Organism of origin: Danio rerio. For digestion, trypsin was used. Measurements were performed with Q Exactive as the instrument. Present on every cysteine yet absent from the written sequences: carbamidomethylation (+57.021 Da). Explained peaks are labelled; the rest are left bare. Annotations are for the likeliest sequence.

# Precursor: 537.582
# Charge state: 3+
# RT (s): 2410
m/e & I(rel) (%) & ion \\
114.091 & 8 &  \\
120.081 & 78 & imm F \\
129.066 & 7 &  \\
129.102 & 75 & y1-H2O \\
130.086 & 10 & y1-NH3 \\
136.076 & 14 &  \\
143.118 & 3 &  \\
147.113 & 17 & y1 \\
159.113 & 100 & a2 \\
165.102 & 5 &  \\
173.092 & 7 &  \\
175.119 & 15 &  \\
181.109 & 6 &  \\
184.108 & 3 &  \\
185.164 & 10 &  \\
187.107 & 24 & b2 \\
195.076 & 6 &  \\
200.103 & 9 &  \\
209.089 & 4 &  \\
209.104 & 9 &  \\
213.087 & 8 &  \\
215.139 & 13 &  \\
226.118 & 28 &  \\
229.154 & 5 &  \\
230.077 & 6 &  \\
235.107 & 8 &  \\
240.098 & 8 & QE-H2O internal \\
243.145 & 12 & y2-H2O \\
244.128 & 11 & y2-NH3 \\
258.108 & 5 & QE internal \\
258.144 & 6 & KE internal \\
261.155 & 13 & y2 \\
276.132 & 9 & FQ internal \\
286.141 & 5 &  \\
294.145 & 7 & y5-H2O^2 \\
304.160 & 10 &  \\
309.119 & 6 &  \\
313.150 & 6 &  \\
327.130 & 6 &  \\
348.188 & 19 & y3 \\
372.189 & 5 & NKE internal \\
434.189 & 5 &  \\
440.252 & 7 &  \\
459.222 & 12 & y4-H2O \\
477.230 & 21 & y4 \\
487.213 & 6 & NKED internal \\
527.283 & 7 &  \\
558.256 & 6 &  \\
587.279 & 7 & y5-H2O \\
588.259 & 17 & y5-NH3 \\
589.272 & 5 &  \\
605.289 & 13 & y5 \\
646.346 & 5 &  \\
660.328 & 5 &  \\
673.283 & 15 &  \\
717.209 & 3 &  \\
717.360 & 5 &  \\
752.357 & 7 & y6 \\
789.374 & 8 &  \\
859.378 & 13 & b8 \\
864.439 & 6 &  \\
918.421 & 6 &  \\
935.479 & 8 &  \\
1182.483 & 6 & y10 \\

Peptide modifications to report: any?
No, there is none to report.

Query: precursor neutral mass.
Neutral mass: 1609.724 Da; formula: (m/z − 1.00728) × 3.

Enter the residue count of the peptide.
Its length is 14 residues.

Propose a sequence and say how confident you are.
SVNKEDADFQESNK (prob. 0.99)

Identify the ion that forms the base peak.
The signal at m/z 159.113 corresponds to a2, namely the first 2 residues (SV), charge 1+, minus CO.